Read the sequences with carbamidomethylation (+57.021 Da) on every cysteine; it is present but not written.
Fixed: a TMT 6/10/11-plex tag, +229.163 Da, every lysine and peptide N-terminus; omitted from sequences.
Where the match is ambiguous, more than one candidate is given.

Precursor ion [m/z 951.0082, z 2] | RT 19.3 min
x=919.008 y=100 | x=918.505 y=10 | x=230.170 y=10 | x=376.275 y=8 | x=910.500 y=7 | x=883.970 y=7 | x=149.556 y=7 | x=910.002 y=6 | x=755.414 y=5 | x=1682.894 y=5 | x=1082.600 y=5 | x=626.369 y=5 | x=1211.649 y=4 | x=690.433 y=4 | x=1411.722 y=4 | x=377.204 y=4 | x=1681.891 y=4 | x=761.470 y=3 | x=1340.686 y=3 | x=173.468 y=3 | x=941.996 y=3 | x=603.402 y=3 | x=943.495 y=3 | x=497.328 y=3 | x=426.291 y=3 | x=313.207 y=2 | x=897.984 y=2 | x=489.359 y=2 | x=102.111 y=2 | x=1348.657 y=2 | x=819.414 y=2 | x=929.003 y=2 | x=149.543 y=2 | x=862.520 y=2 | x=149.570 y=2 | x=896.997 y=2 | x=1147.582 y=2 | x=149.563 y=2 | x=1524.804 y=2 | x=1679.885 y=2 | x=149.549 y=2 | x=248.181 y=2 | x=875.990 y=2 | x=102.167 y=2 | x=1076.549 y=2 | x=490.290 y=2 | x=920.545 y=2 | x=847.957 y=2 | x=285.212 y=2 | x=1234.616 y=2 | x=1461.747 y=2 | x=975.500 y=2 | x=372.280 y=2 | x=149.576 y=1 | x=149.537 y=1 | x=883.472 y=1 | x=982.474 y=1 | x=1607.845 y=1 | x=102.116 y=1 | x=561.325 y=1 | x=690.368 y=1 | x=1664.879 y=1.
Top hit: M[+15.9949]LAEEYGTASNIK (confidence 0.99)
Modifications: oxidation on M1
Formula: C77[13C]8H139N17[15N]2O27S
Monoisotopic mass: 1900.0018 Da
Precursor mass error: +0.0 ppm
Share of listed intensity explained: 67%
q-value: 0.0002
Protein match: Eukaryotic peptide chain release factor subunit 1-like protein (CTHT_0023060, G0S4P5)
Organism: Chaetomium thermophilum
Measured neutral mass: 1900.002 Da
Residues the ladder does not order: none
Fragment assignments: {"whole tag": 230.170, "y1": 376.275, "b1": 377.204, "b2-CH4SO": 426.291, "y2": 489.359, "b2": 490.290, "b3-CH4SO": 497.328, "b3": 561.325, "y3": 603.402, "b4-CH4SO": 626.369, "b4": 690.368, "y4": 690.433, "b5-CH4SO": 755.414, "y5": 761.470, "b5": 819.414, "y6": 862.520, "prec-CH4SO++": 919.008, "prec-H2O++": 941.996, "b7-CH4SO": 975.500, "b6": 982.474, "b8-CH4SO": 1076.549, "y8": 1082.600, "b9-CH4SO": 1147.582, "y9": 1211.649, "b10-CH4SO": 1234.616, "y10": 1340.686, "b11-CH4SO": 1348.657, "y11": 1411.722, "b12-CH4SO": 1461.747, "y12": 1524.804}

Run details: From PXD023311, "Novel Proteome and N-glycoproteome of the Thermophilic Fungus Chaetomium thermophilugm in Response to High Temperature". Sample organism: Thermochaetoides thermophila. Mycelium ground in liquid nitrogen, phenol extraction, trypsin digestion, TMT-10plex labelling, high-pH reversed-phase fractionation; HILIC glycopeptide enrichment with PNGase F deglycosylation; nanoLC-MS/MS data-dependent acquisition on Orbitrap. Digestion: trypsin. The instrument was Q Exactive Plus, and the fragmentation method was HCD.